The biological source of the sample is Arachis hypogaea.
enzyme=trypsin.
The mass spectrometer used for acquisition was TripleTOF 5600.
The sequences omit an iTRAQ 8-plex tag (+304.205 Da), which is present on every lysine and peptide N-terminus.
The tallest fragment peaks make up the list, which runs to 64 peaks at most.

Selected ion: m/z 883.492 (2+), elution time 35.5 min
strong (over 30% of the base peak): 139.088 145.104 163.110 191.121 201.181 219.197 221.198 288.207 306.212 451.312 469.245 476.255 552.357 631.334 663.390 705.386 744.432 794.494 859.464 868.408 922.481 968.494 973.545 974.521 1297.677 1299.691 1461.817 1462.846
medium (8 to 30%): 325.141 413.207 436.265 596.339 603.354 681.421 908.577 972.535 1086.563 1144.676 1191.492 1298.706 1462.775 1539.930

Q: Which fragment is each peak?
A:
ion	m/z
y1 +K	451.312
y2 +T	552.357
y3 +E	681.421
y4 +I	794.494
b2 +YY	631.334
b3 +I	744.432
b4 +D	859.464
b5 +I	972.535
y3-18	663.390
b8-18	1297.677
a2	603.354

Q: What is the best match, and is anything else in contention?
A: YYIDIIETK (99%)

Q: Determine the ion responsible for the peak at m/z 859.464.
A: For m/z 859.464, the assignment is b4: the first 4 residues (YYID), charge 1+.

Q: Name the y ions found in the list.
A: y1, y2, y3 and y4.